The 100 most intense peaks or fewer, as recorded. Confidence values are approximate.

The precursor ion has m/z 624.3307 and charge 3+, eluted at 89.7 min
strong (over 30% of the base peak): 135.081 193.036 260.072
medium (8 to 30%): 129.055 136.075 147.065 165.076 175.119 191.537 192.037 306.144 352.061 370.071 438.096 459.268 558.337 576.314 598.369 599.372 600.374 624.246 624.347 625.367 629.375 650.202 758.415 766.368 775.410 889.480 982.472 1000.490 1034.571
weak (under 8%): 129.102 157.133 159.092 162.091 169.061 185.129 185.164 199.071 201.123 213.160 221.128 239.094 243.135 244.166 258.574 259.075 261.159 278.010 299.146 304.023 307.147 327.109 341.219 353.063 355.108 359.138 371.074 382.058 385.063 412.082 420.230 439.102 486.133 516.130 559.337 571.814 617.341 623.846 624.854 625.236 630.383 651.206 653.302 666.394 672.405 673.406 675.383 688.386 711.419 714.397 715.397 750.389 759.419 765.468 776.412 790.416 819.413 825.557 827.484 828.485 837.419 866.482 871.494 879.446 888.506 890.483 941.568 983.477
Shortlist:
* ALWEHLSYLEAVNAVR	near certain
Modifications: none
Formula: C86H131N23O24
Error: -1.8 ppm
Intensity explained: 17%
Order not shown by the fragments: A1-L2, W3-L6, N13-V15
Fragment assignments: 136.075 -> immonium Y; 157.133 -> a2; 159.092 -> immonium W; 175.119 -> y1; 185.129 -> b2; 459.268 -> y4; 558.337 -> y5; 559.337 -> y5 isotope; 629.375 -> y6; 630.383 -> y6 isotope; 750.389 -> b6; 758.415 -> y7; 759.419 -> y7 isotope; 819.413 -> b7-H2O; 837.419 -> b7; 871.494 -> y8; 982.472 -> b8-H2O; 983.477 -> b8-H2O isotope; 1000.490 -> b8; 1034.571 -> y9

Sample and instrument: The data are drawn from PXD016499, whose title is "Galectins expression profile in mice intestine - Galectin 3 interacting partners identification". The sample originates from Mus musculus. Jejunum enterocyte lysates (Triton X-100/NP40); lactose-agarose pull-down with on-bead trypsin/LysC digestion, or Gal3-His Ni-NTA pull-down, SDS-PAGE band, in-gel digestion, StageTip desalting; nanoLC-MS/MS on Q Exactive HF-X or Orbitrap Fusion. The sample: strain: C57BL/6; material: jejunum enterocytes. Enzyme: trypsin. Fragmentation type: HCD.